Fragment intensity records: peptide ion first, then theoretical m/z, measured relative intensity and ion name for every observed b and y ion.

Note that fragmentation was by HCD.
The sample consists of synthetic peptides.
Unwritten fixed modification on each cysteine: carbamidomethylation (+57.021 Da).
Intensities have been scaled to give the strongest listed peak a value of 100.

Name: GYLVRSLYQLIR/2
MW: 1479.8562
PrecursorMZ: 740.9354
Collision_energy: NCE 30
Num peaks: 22
175.119 100 y_1
221.092 26 b_2
288.203 9 y_2
334.176 47 b_3
401.287 3 y_3
433.245 3 b_4
524.817 7 y_8^2
529.346 9 y_4
540.795 22 b_9^2
574.351 8 y_9^2
589.346 23 b_5
597.338 14 b_10^2
630.893 8 y_10^2
676.378 6 b_6
692.409 20 y_5
789.462 10 b_7
805.493 17 y_6
892.525 59 y_7
952.525 16 b_8
1080.584 35 b_9
1193.668 36 b_10
1306.752 51 b_11

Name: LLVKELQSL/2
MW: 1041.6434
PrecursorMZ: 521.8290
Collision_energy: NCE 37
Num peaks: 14
132.102 79 y_1
219.134 100 y_2
227.175 95 b_2
326.244 11 b_3
347.193 8 y_3
454.339 7 b_4
460.277 4 y_4
583.381 45 b_5
696.465 29 b_6
717.414 30 y_6
816.483 41 y_7
824.524 9 b_7
911.556 5 b_8
929.567 8 y_8

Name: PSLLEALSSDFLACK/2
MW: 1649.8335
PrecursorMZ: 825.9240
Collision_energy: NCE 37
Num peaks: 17
147.113 39 y_1
185.092 100 b_2
298.176 96 b_3
307.143 69 y_2
378.181 62 y_3
411.260 21 b_4
491.265 27 y_4
540.303 17 b_5
611.340 20 b_6
638.333 35 y_5
753.360 18 y_6
840.392 18 y_7
927.424 48 y_8
1040.508 22 y_9
1111.545 29 y_10
1240.588 26 y_11
1353.672 15 y_12

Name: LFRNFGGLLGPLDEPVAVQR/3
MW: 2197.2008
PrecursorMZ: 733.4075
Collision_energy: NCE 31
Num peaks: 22
175.119 24 y_1
261.160 19 b_2
335.206 10 y_6^2
417.261 3 b_3
453.253 3 b_8^2
473.283 12 y_4
562.309 28 y_10^2
572.352 4 y_5
590.820 9 y_11^2
647.362 3 y_12^2
669.404 100 y_6
792.415 14 b_7
798.447 30 y_7
905.499 41 b_8
913.474 52 y_8
948.523 5 b_18^2
1018.583 33 b_9
1026.558 19 y_9
1043.066 10 y_19^2
1075.605 36 b_10
1123.611 20 y_10
1180.632 23 y_11

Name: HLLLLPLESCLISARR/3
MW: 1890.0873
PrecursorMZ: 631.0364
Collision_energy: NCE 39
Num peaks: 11
175.119 86 y_1
251.150 80 b_2
364.234 13 b_3
481.764 16 y_8^2
590.402 13 b_5
651.353 100 y_11^2
707.895 20 y_12^2
715.457 10 y_6
764.437 17 y_13^2
820.979 51 y_14^2
1301.699 16 y_11

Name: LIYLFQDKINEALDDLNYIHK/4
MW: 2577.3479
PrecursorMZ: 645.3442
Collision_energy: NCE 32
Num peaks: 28
147.113 20 y_1
227.175 100 b_2
284.172 71 y_2
390.239 28 b_3
394.227 9 y_6^2
397.256 17 y_3
451.740 12 y_7^2
503.323 5 b_4
509.254 16 y_8^2
560.319 18 y_4
565.796 10 y_9^2
601.314 12 y_10^2
674.362 41 y_5
692.685 17 y_17^3
722.857 6 y_12^2
730.379 7 y_18^3
779.399 9 y_13^2
784.734 8 y_19^3
787.446 27 y_6
900.960 15 y_15^2
902.473 33 y_7
964.989 11 y_16^2
1017.500 87 y_8
1038.523 48 y_17^2
1095.066 10 y_18^2
1130.584 36 y_9
1201.621 16 y_10
1444.707 8 y_12

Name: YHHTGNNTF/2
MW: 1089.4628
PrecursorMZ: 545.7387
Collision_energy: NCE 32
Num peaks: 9
166.086 77 y_1
267.134 61 y_2
301.130 100 b_2
355.654 29 b_6^2
412.675 70 b_7^2
438.188 74 b_3
463.199 34 b_8^2
710.300 55 b_6
824.343 73 b_7

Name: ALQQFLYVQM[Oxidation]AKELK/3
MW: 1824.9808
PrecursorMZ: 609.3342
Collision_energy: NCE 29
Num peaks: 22
147.113 31 y_1
185.128 75 b_2
260.197 46 y_2
313.187 31 b_3
432.236 13 y_7^2
441.246 11 b_4
481.771 41 y_8^2
517.334 7 y_4
563.302 100 y_9^2
588.372 14 y_5
619.844 75 y_10^2
693.378 94 y_11^2
735.407 23 y_6
757.408 76 y_12^2
821.437 76 y_13^2
863.466 42 y_7
864.461 15 b_7
962.534 40 y_8
963.530 16 b_8
1125.597 42 y_9
1238.681 17 y_10
1385.750 9 y_11

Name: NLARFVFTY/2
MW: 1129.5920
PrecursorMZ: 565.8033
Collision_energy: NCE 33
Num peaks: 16
182.081 96 y_1
228.134 12 b_2
283.129 66 y_2
299.171 3 b_3
301.674 3 b_5^2
351.208 4 b_6^2
430.197 4 y_3
455.272 14 b_4
475.266 3 b_8^2
602.341 22 b_5
701.409 76 b_6
832.435 14 y_6
848.478 100 b_7
903.472 64 y_7
949.525 29 b_8
1016.556 2 y_8